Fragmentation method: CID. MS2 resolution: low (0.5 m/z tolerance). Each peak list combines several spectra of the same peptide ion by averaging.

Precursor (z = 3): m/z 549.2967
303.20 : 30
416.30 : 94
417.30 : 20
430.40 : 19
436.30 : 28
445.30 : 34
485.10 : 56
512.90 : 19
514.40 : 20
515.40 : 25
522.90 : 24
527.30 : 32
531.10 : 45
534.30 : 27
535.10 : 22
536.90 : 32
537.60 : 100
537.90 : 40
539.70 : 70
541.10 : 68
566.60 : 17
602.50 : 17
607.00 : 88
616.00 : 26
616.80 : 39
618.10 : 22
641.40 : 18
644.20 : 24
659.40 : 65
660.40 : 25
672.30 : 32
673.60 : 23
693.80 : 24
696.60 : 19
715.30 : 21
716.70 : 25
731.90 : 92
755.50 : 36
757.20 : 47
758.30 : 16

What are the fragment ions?
416.30  y(3)+
607.00  b(12)-H2O++
659.40  y(6)+
531.10  b(5)+
445.30  y(8)++
672.30  b(13)++
303.20  y(2)+
616.00  b(12)++
660.40  y(6)+ M+1
515.40  y(4)+
644.20  b(6)+
522.90  b(10)++
417.30  y(3)+ M+1
641.40  y(6)-H2O+
602.50  y(5)+
566.60  b(11)++

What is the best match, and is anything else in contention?
IQDSSLITEGSVLQR, probability 99%

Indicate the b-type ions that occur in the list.
b5, b6, b10, b11, b12 and b13.

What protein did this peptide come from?
Pre-mRNA-splicing factor cwf17 (cwf17, O94620), residues 21 to 35.

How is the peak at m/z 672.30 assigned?
It is b(13)++ at m/z 672.30: the first 13 residues (IQDSSLITEGSVL), charge 2+.